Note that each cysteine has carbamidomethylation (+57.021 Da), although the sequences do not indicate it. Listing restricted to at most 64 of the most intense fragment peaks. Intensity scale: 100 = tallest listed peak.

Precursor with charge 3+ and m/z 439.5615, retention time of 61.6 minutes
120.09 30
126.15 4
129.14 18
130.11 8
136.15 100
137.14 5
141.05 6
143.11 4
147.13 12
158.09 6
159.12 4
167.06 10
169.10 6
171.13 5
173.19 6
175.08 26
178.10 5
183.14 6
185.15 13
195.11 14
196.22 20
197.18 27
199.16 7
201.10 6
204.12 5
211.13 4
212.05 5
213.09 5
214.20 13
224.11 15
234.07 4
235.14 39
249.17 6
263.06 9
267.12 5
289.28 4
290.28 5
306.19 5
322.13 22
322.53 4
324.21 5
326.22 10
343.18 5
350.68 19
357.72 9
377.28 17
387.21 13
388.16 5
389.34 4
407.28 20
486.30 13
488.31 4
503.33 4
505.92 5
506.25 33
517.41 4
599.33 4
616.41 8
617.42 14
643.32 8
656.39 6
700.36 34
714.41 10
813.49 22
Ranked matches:
- QLYVLGHEAMR, probability 0.99
Modifications: none | Formula: C58H93N17O16S | Monoisotopic mass: 1315.6707 Da | Precursor error: -6.1 ppm | Share of listed intensity explained: 51% | Bond coverage: 7 of 10 | Observed mass: 1315.663 Da
Identified fragments:
136.15  imm(Y)
158.09  y1-NH3+
175.08  y1+
214.20  a2+
224.11  b2-H2O+
306.19  y2+
322.13  y5++
350.68  y6++
377.28  y3+
387.21  b3-H2O+
388.16  b3-H2O+ 13C
407.28  y7++
486.30  b4-H2O+
488.31  y4-H2O+
506.25  y4+
617.42  b5+
643.32  y5+
656.39  b6-H2O+
700.36  y6+
813.49  y7+

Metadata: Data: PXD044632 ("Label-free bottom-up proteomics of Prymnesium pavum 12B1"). Sample: Prymnesium parvum. Sample details: strain: 12B1; material: lyophilized cell pellet; extract: tryptic peptides (urea/SDS lysate). Protease used: trypsin. Fragmentation: HCD; instrument: Orbitrap Fusion. Fragments were measured at unit resolution, so match them within 0.5 m/z.